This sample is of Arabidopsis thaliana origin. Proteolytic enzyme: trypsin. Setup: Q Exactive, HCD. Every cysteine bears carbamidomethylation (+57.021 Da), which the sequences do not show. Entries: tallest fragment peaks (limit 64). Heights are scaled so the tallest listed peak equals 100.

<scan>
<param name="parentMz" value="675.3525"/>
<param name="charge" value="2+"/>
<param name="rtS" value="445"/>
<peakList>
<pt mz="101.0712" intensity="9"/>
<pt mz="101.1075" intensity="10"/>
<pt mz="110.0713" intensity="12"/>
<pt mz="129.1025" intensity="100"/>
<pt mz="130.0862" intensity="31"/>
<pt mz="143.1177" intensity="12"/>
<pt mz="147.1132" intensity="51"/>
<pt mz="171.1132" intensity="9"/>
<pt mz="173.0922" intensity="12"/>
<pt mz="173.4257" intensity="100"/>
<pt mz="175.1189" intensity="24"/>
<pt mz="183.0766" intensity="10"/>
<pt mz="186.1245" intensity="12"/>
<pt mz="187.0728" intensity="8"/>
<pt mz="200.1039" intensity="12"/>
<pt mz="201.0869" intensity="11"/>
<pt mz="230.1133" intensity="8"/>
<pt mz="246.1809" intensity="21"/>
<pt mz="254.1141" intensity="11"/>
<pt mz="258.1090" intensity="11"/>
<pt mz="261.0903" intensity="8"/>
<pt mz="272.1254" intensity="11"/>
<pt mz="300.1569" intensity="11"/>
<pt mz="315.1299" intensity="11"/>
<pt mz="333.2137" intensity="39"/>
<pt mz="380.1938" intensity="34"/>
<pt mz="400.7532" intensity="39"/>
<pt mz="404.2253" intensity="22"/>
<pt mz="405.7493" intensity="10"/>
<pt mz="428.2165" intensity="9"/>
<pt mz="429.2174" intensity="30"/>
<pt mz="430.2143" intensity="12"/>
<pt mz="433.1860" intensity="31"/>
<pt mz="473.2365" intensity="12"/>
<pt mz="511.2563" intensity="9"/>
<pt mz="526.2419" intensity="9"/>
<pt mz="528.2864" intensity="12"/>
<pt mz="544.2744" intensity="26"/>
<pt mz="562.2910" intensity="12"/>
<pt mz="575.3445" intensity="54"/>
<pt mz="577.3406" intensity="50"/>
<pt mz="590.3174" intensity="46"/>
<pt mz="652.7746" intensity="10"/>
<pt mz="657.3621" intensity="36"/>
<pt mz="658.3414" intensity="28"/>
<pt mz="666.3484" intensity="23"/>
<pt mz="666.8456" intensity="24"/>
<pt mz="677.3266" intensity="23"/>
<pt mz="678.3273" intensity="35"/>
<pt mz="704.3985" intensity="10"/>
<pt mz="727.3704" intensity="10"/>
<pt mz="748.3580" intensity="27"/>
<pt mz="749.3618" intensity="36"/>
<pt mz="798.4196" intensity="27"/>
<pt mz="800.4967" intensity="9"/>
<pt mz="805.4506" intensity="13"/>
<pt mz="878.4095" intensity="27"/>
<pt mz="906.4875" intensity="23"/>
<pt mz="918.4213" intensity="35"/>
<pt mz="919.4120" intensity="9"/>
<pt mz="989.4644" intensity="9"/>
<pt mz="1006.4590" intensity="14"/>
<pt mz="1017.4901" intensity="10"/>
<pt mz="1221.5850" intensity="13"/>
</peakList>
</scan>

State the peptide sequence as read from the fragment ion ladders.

For the precursor at m/z 675.3525 in charge state 2+, the neutral mass is 1348.690 Da.

Series: y; read from: C-terminus; start: water plus a proton (19.018):
y1 147.1132: +128.0954 = K
y2 246.1809: +99.0677 = V
y3 333.2137: +87.0328 = S
y 704.3985: +371.1848 = a gap that this step does not resolve
y 805.4506: +101.0521 = T
y 906.4875: +101.0369 = T
y 1221.5850: +315.0975 = a gap that this step does not resolve
MH+ minus the last y ion: 128.11 = K

b series, N-terminal end first, starting from the mass of a proton (1.007):
b2 186.1245: +185.1172 = a gap that fits G + K (order open)
b 918.4213: +732.2968 = a gap that this step does not resolve
b 1017.4901: +99.0688 = V
From the last b ion to the whole peptide (MH+, less water): 314.20 = a gap that this step does not resolve

The complement of y 1221.5850 lies 57.00 from b 186.1245: G
The complement of y 906.4875 lies 258.09 from b 186.1245: possibly E + E
The complement of y 704.3985 lies 272.11 from b 918.4213: a gap that this step does not resolve

Reading, N- to C-terminus: KG{258.09}TT{272.11}VSVK (unresolved stretches are given as masses).

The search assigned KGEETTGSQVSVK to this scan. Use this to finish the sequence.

258.09 = EE (calculated 258.085)
272.11 = GSQ (calculated 272.112)
Calculated mass 1348.683 Da; observed 1348.690 Da.

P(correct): 0.99
Marked peaks:
ion	m/z
immonium Q	101.0712
a1	101.1075
y1-H2O	129.1025
y1-NH3	130.0862
y1	147.1132
b2	186.1245
y2	246.1809
y3	333.2137
prec-H2O++	666.3484
prec-NH3++	666.8456
y7	704.3985
y8	805.4506
y9	906.4875
b9	918.4213
b10	1017.4901
y12	1221.5850